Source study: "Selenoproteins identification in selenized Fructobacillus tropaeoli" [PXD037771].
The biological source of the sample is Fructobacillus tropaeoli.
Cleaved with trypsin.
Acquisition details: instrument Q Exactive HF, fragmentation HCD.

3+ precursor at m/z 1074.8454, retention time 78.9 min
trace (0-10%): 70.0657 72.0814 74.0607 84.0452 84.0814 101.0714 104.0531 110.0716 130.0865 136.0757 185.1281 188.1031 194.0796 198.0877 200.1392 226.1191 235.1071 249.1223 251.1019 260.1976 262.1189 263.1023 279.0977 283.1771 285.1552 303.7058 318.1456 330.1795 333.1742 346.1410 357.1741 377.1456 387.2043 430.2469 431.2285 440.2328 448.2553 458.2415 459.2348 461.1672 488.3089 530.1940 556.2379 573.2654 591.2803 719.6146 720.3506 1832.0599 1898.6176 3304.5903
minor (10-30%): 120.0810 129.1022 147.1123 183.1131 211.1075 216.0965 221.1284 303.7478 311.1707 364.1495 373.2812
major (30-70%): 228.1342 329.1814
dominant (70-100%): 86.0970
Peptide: LNTFDFNDFIDQLHQVQNMGPMEDLLK
Confidence in the match: good, 90%
Alternative assignments: none
Intensity explained: 77%
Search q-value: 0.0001
Taxon: Fructobacillus tropaeoli
Order taken from the database: L1-N2, F4-D5, F6-E23
Peak annotations: 70.0657 (immonium P), 72.0814 (immonium V), 74.0607 (y1++), 84.0452 (immonium E-H2O), 84.0814 (immonium K-NH3), 86.0970 (immonium L/I), 101.0714 (immonium Q), 104.0531 (immonium M), 110.0716 (immonium H), 120.0810 (immonium F), 129.1022 (y1-H2O), 130.0865 (y1-NH3), 147.1123 (y1), 188.1031 (int(NT-CO)), 198.0877 (int(NT-H2O)), 200.1392 (a2), 211.1075 (b2-NH3), 216.0965 (int(NT)), 221.1284 (int(TF-CO)), 228.1342 (b2), 235.1071 (int(FD-CO)), 249.1223 (int(TF)), 260.1976 (y2), 262.1189 (int(FN)), 263.1023 (int(FD)), 311.1707 (b3-H2O), 329.1814 (b3), 346.1410 (int(TFD-H2O)), 364.1495 (int(TFD)), 373.2812 (y3), 377.1456 (int(DFN)), 458.2415 (b4-H2O), 488.3089 (y4), 573.2654 (b5-H2O), 591.2803 (b5)